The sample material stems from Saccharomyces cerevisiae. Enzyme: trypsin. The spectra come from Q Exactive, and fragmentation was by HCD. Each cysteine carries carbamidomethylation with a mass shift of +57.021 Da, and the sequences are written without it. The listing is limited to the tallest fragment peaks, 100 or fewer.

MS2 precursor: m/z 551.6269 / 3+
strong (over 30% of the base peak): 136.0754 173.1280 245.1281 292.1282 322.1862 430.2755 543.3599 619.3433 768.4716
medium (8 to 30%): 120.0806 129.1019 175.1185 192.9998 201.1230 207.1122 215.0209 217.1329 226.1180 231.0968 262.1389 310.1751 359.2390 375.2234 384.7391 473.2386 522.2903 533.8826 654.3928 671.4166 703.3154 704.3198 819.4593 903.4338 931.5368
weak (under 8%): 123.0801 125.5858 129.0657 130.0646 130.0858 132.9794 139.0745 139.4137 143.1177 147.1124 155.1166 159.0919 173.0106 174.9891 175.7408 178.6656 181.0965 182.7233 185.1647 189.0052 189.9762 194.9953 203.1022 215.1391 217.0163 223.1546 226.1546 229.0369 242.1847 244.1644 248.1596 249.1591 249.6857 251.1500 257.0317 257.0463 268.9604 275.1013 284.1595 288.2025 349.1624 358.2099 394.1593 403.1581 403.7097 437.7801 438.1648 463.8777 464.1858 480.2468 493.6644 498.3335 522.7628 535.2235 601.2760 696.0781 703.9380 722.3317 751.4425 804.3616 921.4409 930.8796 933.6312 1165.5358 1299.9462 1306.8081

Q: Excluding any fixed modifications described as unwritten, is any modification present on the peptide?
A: No, nothing to report.

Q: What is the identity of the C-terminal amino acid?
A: Arginine, symbol R.

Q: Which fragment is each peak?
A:
m/z 175.1185: y1
m/z 288.2025: y2
m/z 359.2390: y3
m/z 430.2755: y4
m/z 543.3599: y5
m/z 671.4166: y6
m/z 768.4716: y7
m/z 384.7391: y7(2+)
m/z 931.5368: y8
m/z 201.1230: b2
m/z 722.3317: b6
m/z 654.3928: y6-NH3
m/z 751.4425: y7-NH3
m/z 284.1595: b3-H2O
m/z 704.3198: b6-H2O
m/z 173.1280: a2
m/z 203.1022: internal TE-CO
m/z 215.1391: internal LT
m/z 226.1180: internal PQ
m/z 231.0968: internal TE
m/z 292.1282: internal YQ
m/z 394.1593: internal TEY
m/z 136.0754: immonium Y

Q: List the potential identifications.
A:
- SLTEYQYPQLAAIR - 99%